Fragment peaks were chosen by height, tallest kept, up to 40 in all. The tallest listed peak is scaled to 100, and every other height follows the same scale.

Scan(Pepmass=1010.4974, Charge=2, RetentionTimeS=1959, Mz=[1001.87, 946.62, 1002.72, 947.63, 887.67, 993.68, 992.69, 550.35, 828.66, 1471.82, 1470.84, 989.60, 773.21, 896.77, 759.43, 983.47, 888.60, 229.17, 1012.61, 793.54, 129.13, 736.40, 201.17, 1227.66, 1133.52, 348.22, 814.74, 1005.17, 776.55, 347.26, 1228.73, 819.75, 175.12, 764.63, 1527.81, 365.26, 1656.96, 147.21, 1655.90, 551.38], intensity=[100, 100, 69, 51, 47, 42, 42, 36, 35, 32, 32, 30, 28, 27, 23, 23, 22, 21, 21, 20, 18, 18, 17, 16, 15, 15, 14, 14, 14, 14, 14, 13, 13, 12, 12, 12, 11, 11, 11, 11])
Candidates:
  VEFNIRKPNEGADGQW(diox)K (90%)
Modifications: dioxidation on W16 | Elemental formula: C88H134N26O29 | Calculated mass: 2018.9810 Da | Bond coverage: 9 of 16 | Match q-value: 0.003 | Protein: SERPINE1 mRNA-binding protein 1 (SERBP1, Q8NC51) | Position in protein: 304-320 | Residues whose order the peaks leave open: V1-E2, F3-R6, P8-E10, A12-D13
Annotation: 1001.87 is precursor-H2O²⁺; 887.67 is b7; 550.35 is y4; 828.66 is b15²⁺; 1471.82 is b13 13C; 1470.84 is b13; 896.77 is y15²⁺; 759.43 is b6; 888.60 is b7 13C; 229.17 is b2; 793.54 is y7; 129.13 is y1-H2O; 736.40 is y6; 201.17 is a2; 1227.66 is b10; 1133.52 is y10; 348.22 is a3 or y2-NH3; 347.26 is y2-H2O; 1228.73 is b10 13C; 764.63 is b14²⁺; 1527.81 is b14; 365.26 is y2; 1656.96 is b15 13C; 147.21 is y1; 1655.90 is b15; 551.38 is y4 13C

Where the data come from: The sample analysed here came from Homo sapiens. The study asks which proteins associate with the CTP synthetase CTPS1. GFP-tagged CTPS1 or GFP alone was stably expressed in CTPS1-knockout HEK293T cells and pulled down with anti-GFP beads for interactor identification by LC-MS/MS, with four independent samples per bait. Experimental condition: strain: HEK293T; material: cells; extract: GFP-Trap immunoprecipitate, on-bead tryptic digest. The enzyme used for digestion was trypsin. The spectra come from Orbitrap Fusion, and fragmentation was by HCD. Fragments were measured at unit resolution, so match them within 0.5 m/z.